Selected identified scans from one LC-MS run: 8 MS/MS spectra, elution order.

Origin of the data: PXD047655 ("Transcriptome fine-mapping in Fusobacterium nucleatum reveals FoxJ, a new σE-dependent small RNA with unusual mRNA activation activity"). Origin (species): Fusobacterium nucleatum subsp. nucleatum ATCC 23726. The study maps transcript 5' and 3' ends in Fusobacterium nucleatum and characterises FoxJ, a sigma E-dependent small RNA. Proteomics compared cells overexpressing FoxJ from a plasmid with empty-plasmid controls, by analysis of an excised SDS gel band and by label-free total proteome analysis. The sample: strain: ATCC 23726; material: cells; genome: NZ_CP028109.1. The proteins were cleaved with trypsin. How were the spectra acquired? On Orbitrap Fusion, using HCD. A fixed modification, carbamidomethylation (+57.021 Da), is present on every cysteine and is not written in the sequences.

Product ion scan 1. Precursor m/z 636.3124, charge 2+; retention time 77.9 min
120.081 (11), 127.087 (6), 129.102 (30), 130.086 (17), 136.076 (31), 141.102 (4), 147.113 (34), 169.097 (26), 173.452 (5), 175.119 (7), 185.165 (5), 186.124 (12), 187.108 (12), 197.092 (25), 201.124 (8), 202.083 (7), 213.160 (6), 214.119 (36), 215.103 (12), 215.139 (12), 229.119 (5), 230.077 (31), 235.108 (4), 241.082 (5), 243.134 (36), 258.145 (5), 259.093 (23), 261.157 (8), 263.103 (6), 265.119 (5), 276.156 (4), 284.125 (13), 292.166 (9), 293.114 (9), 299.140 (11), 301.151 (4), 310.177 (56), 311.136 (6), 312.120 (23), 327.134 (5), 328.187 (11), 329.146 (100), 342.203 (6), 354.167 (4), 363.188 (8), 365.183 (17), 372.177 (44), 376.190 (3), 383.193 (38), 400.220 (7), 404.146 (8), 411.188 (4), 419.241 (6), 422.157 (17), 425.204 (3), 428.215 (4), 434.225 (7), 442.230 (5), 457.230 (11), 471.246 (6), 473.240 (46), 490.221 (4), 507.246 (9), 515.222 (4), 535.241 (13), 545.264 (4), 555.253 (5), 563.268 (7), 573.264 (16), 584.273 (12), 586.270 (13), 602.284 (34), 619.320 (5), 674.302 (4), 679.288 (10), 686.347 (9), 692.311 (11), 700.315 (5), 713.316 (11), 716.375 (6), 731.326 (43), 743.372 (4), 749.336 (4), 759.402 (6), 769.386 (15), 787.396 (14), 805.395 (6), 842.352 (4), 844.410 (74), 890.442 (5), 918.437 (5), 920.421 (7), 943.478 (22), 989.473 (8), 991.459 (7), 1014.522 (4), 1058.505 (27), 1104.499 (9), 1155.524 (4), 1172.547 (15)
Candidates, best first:
1. VNDVLEEYYK (99%)
Annotation: 129.102 y1-H2O, 130.086 y1-NH3, 136.076 imm(Y), 147.113 y1, 185.165 VL-CO internal, 186.124 a2, 187.108 DV-CO internal, 197.092 b2-NH3, 202.083 ND-CO internal, 213.160 VL internal, 214.119 b2, 215.103 DV internal, 215.139 LE-CO internal, 230.077 ND internal, 241.082 EE-H2O internal, 243.134 LE internal, 259.093 EE internal, 265.119 EY-CO internal, 292.166 y2-H2O, 293.114 EY internal, 299.140 YY-CO internal, 301.151 a3, 310.177 y2, 311.136 b3-H2O, 312.120 b3-NH3, 327.134 YY internal, 328.187 DVL internal, 329.146 b3, 342.203 VLE internal, 354.167 LEE-H2O internal, 372.177 LEE internal, 400.220 a4, 404.146 EEY-H2O internal, 411.188 b4-NH3, 422.157 EEY internal, 428.215 b4, 442.230 NDVL internal, 457.230 DVLE internal, 471.246 VLEE internal, 473.240 y3, 535.241 LEEY internal, 584.273 y4-H2O, 602.284 y4, 713.316 y5-H2O, 731.326 y5, 844.410 y6, 943.478 y7, 1058.505 y8, 1155.524 y9-NH3, 1172.547 y9

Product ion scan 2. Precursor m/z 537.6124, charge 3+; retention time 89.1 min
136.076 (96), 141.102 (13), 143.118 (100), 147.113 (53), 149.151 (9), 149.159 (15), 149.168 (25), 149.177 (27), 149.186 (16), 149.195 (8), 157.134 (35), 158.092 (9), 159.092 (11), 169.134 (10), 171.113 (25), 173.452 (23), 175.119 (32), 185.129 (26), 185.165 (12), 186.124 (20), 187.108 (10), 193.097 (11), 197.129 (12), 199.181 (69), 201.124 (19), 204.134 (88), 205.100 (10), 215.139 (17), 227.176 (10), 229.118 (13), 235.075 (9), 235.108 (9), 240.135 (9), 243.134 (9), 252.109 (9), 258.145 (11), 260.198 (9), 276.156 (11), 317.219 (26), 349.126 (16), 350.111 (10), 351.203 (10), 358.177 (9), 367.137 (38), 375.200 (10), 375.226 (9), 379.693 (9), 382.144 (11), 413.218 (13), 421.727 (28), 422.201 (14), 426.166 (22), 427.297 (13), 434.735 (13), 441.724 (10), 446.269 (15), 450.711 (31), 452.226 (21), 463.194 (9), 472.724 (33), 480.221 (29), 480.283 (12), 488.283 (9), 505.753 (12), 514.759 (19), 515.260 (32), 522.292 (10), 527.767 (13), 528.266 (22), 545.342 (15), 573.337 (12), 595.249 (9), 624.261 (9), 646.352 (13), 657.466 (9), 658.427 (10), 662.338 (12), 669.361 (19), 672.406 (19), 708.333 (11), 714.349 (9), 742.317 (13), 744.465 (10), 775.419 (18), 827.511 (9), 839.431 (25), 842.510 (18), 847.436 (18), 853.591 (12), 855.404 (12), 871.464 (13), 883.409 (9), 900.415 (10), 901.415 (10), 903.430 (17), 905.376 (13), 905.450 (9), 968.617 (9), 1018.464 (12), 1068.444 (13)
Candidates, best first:
1. IIDNHIDFYYIGK (99%)
Annotation: 136.076 imm(Y), 147.113 y1, 186.124 y2-H2O, 187.108 y2-NH3, 199.181 a2, 204.134 y2, 227.176 b2, 317.219 y3, 367.137 DNH internal, 426.166 DFY internal, 480.221 IDNH internal, 480.283 y4, 905.450 y7

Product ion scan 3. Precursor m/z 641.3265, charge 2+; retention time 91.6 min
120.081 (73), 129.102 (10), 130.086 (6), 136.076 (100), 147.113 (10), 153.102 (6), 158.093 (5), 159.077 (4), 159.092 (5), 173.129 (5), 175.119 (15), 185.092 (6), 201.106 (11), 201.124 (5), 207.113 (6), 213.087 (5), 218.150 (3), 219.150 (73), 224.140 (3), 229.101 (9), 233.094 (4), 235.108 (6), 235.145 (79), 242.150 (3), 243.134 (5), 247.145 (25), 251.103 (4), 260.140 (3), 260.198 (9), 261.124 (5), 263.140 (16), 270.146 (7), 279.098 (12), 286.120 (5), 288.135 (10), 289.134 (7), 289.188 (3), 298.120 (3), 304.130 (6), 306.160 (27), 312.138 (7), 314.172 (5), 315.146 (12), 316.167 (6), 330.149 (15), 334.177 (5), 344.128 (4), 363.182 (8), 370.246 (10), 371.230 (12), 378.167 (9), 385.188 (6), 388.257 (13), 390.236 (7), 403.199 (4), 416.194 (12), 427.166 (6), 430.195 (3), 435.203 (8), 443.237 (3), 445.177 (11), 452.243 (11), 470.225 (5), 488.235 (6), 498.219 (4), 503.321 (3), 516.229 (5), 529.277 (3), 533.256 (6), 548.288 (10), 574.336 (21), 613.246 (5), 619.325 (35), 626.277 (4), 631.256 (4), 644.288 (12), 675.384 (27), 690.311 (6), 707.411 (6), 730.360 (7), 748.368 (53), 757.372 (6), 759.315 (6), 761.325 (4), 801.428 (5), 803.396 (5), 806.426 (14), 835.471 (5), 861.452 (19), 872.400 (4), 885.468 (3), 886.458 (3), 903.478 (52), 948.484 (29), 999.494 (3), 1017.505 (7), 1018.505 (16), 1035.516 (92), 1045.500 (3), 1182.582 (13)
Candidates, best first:
1. VFSSIEALEMR (99%)
Annotation: 120.081 imm(F), 158.093 y1-NH3, 173.129 SI-CO internal, 175.119 y1, 201.124 SI internal, 207.113 FS-CO internal, 219.150 a2, 235.108 FS internal, 243.134 IE internal, 247.145 b2, 289.134 y2-NH3, 306.160 y2, 314.172 IEA internal, 316.167 b3-H2O, 334.177 b3, 403.199 b4-H2O, 435.203 y3, 548.288 y4, 619.325 y5, 730.360 y6-H2O, 748.368 y6, 861.452 y7, 948.484 y8, 1017.505 y9-H2O, 1035.516 y9, 1182.582 y10
Likely also present: VYDPMTWQLK/2 at m/z 640.82, with 147.113 y1, 260.198 y2, 263.140 b2, 378.167 b3, 388.257 y3, 574.336 y4, 675.384 y5, 806.426 y6, 903.478 y7, 1018.505 y8

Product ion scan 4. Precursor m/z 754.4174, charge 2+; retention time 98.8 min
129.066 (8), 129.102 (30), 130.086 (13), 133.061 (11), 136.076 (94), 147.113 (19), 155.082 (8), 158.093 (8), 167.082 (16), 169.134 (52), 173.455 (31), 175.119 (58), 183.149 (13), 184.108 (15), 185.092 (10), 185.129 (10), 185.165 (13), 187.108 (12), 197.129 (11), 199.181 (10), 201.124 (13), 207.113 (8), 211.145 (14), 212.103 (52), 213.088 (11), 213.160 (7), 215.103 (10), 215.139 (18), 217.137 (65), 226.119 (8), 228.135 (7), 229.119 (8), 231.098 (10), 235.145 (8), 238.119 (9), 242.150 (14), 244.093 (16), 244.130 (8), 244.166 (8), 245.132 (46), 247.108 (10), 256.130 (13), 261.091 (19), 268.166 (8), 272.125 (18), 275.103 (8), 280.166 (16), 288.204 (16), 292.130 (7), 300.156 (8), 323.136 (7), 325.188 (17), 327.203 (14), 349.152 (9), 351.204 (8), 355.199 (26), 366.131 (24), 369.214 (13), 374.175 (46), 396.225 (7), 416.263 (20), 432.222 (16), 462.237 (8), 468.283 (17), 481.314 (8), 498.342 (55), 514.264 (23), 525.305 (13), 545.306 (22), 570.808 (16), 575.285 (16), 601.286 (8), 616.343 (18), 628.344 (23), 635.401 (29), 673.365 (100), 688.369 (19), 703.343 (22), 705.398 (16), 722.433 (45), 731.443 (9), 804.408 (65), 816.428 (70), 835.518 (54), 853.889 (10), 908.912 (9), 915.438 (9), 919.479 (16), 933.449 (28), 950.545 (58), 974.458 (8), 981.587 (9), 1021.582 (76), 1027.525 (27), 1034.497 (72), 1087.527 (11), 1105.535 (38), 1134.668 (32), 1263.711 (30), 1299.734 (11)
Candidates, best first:
1. LMELADLSHPLLR (99%)
Annotation: 158.093 y1-NH3, 175.119 y1, 217.137 a2, 245.132 b2, 288.204 y2, 300.156 LAD internal, 374.175 b3, 481.314 y4-NH3, 498.342 y4, 635.401 y5, 722.433 y6, 835.518 y7, 950.545 y8, 1021.582 y9, 1134.668 y10, 1263.711 y11

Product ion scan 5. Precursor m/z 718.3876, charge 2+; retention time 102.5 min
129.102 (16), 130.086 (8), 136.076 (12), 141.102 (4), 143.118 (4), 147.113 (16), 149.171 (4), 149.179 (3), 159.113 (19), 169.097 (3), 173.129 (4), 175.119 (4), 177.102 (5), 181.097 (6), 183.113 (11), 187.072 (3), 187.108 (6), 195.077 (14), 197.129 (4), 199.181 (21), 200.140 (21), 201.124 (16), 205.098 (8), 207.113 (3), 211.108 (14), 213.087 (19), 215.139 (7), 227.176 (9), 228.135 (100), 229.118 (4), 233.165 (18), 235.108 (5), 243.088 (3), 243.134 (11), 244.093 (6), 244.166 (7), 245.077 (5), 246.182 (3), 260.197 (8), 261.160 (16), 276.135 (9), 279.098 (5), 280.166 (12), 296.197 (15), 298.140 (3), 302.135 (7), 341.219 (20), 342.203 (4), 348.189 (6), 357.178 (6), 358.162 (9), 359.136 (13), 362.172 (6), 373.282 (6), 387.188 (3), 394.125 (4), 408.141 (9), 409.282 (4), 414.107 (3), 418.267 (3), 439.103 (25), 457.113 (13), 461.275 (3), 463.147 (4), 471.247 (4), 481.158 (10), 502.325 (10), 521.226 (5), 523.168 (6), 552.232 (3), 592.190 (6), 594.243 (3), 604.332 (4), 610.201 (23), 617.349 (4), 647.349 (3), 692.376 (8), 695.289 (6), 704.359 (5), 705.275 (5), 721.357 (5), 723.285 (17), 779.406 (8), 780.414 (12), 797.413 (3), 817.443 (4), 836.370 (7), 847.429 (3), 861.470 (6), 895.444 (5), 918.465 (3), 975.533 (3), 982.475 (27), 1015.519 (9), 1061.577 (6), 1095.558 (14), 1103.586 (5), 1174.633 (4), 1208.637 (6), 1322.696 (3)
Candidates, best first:
1. INIISDYDEIIK (99%)
Annotation: 129.102 y1-H2O, 130.086 y1-NH3, 136.076 imm(Y), 147.113 y1, 200.140 a2, 211.108 b2-NH3, 228.135 b2, 260.197 y2, 341.219 b3, 358.162 DEI internal, 373.282 y3, 394.125 DYD internal, 408.141 YDE internal, 471.247 DEII internal, 481.158 SDYD internal, 502.325 y4, 521.226 YDEI internal, 523.168 DYDE internal, 617.349 y5, 780.414 y6, 895.444 y7, 982.475 y8, 1095.558 y9, 1208.637 y10, 1322.696 y11
Likely also present: YAVPTYYVLAPAEASSNLAR/3 at m/z 719.37, with 175.119 y1, 235.108 b2, 647.349 y6, 847.429 y8, 918.465 y9, 1015.519 y10

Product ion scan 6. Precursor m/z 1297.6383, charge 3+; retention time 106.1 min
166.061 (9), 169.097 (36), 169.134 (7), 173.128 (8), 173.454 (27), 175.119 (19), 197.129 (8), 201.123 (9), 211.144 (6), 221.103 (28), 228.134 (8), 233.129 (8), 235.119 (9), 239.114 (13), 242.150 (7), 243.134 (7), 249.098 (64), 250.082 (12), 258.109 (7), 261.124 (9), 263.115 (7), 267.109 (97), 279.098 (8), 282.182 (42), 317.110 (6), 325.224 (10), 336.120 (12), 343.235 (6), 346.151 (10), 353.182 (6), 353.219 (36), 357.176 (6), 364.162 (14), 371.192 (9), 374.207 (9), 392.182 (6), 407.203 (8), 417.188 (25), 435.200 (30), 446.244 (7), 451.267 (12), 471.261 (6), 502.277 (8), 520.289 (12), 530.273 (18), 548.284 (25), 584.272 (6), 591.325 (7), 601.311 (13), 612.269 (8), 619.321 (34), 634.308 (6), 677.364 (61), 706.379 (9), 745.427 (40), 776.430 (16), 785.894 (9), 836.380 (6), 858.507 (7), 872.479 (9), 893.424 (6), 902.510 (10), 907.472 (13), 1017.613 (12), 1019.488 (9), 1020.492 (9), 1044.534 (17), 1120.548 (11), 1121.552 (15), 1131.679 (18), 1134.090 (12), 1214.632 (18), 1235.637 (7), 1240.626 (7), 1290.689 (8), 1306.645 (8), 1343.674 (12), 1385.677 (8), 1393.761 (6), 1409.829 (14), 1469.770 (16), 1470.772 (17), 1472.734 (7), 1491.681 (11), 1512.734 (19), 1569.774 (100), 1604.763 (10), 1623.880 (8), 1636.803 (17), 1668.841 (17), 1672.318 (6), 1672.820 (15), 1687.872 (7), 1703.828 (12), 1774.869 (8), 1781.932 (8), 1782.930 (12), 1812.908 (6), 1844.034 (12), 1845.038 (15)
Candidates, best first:
1. EHPAIAPYLEGGTSIEYSGHLVPEEGLHMVPELYR (99%)
Annotation: 169.097 PA internal, 169.134 VP-CO internal, 173.128 SI-CO internal, 175.119 y1, 197.129 VP internal, 201.123 SI internal, 233.129 PY-CO internal, 235.119 HP internal, 239.114 a2, 243.134 LE internal, 249.098 b2-H2O, 261.124 PY internal, 267.109 b2, 282.182 PAI internal, 346.151 b3-H2O, 353.219 PAIA internal, 357.176 LEGG internal, 364.162 b3, 374.207 PYL internal, 407.203 a4, 417.188 b4-H2O, 435.200 b4, 451.267 y3, 520.289 a5, 530.273 b5-H2O, 548.284 b5, 591.325 a6, 601.311 b6-H2O, 619.321 b6, 677.364 y5, 776.430 y6, 907.472 y7, 1044.534 y8, 1214.632 y10, 1343.674 y11, 1385.677 y25++, 1472.734 y12, 1569.774 y13, 1636.803 y29++, 1668.841 y14, 1672.318 y30++, 1672.820 y30++ isotope, 1781.932 y15, 1782.930 y15 isotope, 1812.908 y33++

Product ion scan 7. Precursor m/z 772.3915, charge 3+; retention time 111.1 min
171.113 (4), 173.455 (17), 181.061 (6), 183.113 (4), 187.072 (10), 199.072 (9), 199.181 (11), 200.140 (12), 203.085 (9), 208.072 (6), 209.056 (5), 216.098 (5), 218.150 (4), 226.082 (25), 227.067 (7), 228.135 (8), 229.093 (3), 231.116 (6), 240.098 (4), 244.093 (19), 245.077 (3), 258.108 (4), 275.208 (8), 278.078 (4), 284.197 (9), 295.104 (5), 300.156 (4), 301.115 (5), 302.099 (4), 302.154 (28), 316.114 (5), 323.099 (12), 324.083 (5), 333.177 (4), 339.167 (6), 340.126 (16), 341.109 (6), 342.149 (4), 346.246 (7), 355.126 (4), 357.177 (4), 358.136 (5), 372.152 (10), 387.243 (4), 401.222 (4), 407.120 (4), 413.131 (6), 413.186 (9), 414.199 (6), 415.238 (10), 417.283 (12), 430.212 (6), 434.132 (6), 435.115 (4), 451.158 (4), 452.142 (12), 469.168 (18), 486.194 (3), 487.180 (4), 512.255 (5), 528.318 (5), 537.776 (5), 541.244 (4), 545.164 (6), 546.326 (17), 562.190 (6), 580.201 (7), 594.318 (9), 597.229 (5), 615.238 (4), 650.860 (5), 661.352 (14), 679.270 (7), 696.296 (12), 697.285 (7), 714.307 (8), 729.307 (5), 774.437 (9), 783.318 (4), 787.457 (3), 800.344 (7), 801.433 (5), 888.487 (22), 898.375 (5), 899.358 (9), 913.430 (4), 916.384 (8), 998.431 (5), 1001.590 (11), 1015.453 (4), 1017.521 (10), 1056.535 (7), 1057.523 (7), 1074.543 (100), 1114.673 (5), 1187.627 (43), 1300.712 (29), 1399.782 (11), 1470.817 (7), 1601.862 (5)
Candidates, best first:
1. ENNEQVMAVLIGENLDEAAKK (99%)
Annotation: 171.113 AV internal, 187.072 GE internal, 200.140 AK internal, 203.085 MA internal, 216.098 a2, 226.082 b2-H2O, 227.067 b2-NH3, 228.135 QV internal, 229.093 NN internal, 231.116 VM internal, 240.098 EQ-H2O internal, 244.093 b2, 258.108 EQ internal, 275.208 y2, 284.197 AVL internal, 300.156 IGE internal, 301.115 GEN internal, 302.154 VMA internal, 316.114 DEA internal, 339.167 EQV-H2O internal, 340.126 b3-H2O, 341.109 b3-NH3, 346.246 y3, 357.177 EQV internal, 358.136 b3, 372.152 NEQ internal, 401.222 VMAV internal, 414.199 IGEN internal, 415.238 MAVL internal, 417.283 y4, 430.212 QVMA internal, 469.168 b4-H2O, 486.194 NNEQ internal, 487.180 b4, 528.318 y5-H2O, 537.776 y10++, 546.326 y5, 594.318 y11++, 597.229 b5-H2O, 615.238 b5, 650.860 y12++, 661.352 y6, 696.296 b6-H2O, 697.285 b6-NH3, 714.307 b6, 774.437 y7, 801.433 y15++, 888.487 y8, 898.375 b8-H2O, 899.358 b8-NH3, 916.384 b8, 998.431 b9-NH3, 1015.453 b9, 1017.521 y9, 1056.535 y10-H2O, 1057.523 y10-NH3, 1074.543 y10, 1187.627 y11, 1300.712 y12, 1399.782 y13, 1470.817 y14, 1601.862 y15
Likely also present: EDGEILTLDILDAK/2 at m/z 772.91, with 218.150 y2, 245.077 b2, 302.099 b3, 333.177 y3, 787.457 y7, 1001.590 y9, 1114.673 y10

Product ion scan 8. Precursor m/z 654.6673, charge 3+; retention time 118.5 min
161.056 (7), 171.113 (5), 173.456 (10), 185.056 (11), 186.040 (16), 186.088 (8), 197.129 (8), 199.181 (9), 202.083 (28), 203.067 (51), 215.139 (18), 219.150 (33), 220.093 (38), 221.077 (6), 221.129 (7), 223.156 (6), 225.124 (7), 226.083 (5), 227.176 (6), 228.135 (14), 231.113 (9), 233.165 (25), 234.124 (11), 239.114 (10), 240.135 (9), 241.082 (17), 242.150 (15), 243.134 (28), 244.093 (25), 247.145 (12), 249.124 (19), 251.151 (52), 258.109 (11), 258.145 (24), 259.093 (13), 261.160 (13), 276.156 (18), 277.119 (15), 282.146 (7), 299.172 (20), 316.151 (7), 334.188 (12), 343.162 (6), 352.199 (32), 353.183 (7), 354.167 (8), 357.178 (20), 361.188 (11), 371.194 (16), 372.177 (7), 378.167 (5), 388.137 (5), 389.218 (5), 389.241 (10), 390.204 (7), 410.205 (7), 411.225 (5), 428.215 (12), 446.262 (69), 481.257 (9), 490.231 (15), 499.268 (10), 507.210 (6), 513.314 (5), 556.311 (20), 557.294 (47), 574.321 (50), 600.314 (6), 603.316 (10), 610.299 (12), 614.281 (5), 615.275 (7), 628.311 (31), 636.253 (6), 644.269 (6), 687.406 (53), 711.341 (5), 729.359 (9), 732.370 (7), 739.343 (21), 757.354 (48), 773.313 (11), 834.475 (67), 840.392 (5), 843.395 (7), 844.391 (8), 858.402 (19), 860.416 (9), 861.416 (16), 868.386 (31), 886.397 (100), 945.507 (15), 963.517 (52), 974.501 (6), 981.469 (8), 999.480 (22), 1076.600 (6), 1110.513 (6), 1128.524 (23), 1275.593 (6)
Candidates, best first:
1. LHTFEEEIEFIQGLEK (99%)
Annotation: 171.113 GL internal, 186.088 QG internal, 215.139 EI-CO internal, 221.129 TF-CO internal, 223.156 a2, 225.124 EI-H2O internal, 231.113 TF-H2O internal, 233.165 FI-CO internal, 239.114 HT internal, 241.082 EE-H2O internal, 242.150 IQ internal, 243.134 EI internal, 249.124 TF internal, 251.151 b2, 258.145 y2-H2O, 259.093 EE internal, 261.160 FI internal, 276.156 y2, 277.119 FE internal, 299.172 IQG internal, 334.188 b3-H2O, 352.199 b3, 354.167 EEI-H2O internal, 372.177 EEI internal, 378.167 TFE internal, 388.137 EEE internal, 389.218 FIQ internal, 389.241 y3, 390.204 IEF internal, 428.215 QGLE internal, 446.262 y4, 481.257 b4-H2O, 499.268 b4, 507.210 TFEE internal, 556.311 y5-H2O, 557.294 y5-NH3, 574.321 y5, 600.314 a5, 610.299 b5-H2O, 628.311 b5, 687.406 y6, 729.359 a6, 732.370 y12++, 739.343 b6-H2O, 757.354 b6, 834.475 y7, 858.402 a7, 868.386 b7-H2O, 886.397 b7, 945.507 y8-H2O, 963.517 y8, 981.469 b8-H2O, 999.480 b8, 1076.600 y9, 1110.513 b9-H2O, 1128.524 b9, 1275.593 b10